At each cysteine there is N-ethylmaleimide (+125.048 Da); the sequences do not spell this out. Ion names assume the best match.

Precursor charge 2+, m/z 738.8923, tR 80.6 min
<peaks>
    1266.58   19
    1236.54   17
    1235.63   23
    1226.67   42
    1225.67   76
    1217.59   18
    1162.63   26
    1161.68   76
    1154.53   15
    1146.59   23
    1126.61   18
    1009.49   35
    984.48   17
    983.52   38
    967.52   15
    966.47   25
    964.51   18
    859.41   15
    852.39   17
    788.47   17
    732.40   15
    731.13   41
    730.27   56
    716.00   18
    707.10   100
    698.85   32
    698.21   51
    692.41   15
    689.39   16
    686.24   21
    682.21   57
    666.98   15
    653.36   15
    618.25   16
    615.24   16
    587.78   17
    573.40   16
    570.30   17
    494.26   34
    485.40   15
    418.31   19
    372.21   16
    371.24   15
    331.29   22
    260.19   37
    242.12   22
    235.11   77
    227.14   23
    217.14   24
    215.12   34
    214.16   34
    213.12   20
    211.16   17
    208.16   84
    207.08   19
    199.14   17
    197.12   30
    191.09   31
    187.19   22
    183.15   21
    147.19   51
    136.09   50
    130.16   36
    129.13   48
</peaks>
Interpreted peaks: none made
First choice: no reliable match

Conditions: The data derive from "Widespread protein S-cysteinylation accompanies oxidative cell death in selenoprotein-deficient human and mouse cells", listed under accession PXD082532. The study's record names Homo sapiens and Mus musculus. Conditions of this sample: extract: in-gel tryptic digest. Proteins were proteolysed with trypsin. The mass spectrometer used was Orbitrap Fusion Lumos, with HCD as the fragmentation method. Fragments were measured at unit resolution, so match them within 0.5 m/z.